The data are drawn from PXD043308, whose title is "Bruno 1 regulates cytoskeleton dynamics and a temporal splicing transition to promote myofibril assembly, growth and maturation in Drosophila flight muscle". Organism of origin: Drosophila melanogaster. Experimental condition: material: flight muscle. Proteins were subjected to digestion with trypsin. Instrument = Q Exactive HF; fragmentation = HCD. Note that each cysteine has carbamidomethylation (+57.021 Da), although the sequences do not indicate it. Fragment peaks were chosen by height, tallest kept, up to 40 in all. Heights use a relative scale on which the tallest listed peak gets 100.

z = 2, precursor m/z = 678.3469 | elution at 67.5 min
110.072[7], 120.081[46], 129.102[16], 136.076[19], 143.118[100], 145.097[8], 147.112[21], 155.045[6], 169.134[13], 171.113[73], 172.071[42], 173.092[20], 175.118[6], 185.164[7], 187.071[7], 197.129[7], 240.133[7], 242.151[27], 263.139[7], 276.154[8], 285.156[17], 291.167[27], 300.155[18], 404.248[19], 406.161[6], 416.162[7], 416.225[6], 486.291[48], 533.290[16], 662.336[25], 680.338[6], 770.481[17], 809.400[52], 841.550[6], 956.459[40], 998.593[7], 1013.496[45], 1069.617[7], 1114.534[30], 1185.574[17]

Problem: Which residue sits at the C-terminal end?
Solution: Lysine, K.

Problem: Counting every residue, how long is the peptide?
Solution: 13 residues in total.

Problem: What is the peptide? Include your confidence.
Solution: GLATGFFEELGSK
Reliability: near certain, 99%

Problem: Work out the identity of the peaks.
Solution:
120.081  Imm-F
129.102  y1-H2O
143.118  a2
145.097  int AT-CO
147.112  y1
171.113  b2
173.092  int AT
242.151  b3
291.167  y3
300.155  int ELG
404.248  y4
406.161  int FEE
533.290  y5
662.336  y6
809.400  y7
956.459  y8
1013.496  y9
1114.534  y10
1185.574  y11

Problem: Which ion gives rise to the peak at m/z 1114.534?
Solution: Ion y10 is the peak at m/z 1114.534: the last 10 residues (TGFFEELGSK), charge 1+.

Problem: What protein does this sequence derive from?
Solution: Protein Turandot A (TotA, Q8IN44), residues 110 to 122.

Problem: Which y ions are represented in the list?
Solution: y1, y3, y4, y5, y6, y7, y8, y9, y10 and y11.

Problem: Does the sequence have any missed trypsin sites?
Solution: None present.